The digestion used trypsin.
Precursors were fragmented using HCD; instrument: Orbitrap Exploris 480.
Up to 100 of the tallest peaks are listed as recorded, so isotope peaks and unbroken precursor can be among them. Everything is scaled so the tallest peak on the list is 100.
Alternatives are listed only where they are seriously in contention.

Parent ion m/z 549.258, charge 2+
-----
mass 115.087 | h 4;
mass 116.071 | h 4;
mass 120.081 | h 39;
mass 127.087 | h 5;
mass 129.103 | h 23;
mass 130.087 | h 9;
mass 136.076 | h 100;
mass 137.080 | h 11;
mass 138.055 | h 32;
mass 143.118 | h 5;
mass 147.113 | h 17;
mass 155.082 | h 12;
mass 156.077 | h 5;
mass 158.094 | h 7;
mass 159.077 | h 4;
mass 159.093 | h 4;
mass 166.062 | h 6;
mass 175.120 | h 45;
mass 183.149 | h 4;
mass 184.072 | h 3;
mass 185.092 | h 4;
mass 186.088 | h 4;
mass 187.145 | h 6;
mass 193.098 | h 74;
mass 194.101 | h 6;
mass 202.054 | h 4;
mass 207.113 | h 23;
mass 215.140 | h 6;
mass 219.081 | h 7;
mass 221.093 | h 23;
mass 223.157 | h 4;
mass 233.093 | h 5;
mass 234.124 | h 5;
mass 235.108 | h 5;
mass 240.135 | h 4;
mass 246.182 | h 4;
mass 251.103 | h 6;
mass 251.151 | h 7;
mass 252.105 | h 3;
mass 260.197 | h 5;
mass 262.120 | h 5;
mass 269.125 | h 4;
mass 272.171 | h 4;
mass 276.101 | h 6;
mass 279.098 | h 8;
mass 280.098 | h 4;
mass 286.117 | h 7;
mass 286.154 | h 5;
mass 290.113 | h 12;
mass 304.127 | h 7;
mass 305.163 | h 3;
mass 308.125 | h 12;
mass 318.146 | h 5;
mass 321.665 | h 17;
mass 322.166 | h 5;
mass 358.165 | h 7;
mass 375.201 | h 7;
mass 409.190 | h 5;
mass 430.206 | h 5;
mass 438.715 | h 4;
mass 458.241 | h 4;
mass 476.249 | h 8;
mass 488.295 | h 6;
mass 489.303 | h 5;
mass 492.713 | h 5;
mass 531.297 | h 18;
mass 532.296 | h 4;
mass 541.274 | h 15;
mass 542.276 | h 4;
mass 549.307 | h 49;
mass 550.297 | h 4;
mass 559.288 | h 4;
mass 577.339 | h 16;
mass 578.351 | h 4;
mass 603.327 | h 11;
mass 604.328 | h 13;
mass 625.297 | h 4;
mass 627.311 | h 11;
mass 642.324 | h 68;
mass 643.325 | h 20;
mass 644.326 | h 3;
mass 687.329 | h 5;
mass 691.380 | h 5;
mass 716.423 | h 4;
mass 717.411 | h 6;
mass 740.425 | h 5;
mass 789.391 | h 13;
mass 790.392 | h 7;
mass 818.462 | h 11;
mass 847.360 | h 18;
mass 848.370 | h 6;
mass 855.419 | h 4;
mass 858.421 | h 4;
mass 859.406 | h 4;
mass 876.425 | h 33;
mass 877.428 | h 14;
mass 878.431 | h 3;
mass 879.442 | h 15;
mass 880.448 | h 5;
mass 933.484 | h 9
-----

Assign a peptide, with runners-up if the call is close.
  AM[Oxidation]GMNPGYLK	98%

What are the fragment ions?
129.103 is y1-H2O; 130.087 is y1-NH3; 136.076 is immonium Y; 137.080 is immonium Y+i; 147.113 is y1; 155.082 is b2-CH4SO; 219.081 is b2; 260.197 is y2; 276.101 is b3; 577.339 is y5; 691.380 is y6; 879.442 is y8; 880.448 is y8+i

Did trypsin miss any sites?
None.